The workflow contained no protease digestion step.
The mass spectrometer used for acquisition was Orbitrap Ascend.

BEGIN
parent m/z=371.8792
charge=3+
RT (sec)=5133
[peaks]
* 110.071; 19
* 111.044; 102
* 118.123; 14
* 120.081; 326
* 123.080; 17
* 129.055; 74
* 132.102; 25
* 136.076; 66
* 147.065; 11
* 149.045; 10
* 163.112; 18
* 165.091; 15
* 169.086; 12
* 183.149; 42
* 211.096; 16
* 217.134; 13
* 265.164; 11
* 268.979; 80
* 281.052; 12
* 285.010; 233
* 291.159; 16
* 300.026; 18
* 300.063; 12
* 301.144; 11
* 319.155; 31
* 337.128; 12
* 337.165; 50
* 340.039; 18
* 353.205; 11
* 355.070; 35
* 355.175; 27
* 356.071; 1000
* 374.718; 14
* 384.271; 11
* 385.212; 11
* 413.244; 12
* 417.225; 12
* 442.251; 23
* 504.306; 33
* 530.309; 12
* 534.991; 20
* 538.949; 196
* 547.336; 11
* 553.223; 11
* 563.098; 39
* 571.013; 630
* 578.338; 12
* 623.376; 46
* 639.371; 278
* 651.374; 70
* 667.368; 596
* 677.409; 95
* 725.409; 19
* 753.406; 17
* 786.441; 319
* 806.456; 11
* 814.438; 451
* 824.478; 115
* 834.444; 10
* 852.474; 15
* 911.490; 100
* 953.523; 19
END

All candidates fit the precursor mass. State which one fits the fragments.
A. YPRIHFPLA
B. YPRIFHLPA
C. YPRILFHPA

A.

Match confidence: 98%
Peak labels: 417.225 is b3, 530.309 is b4, 667.368 is b5, 814.438 is b6, 911.490 is b7, 639.371 is a5, 786.441 is a6, 504.306 is int. PRIH, 651.374 is int. PRIHF, 110.071 is imm(H), 120.081 is imm(F), 136.076 is imm(Y)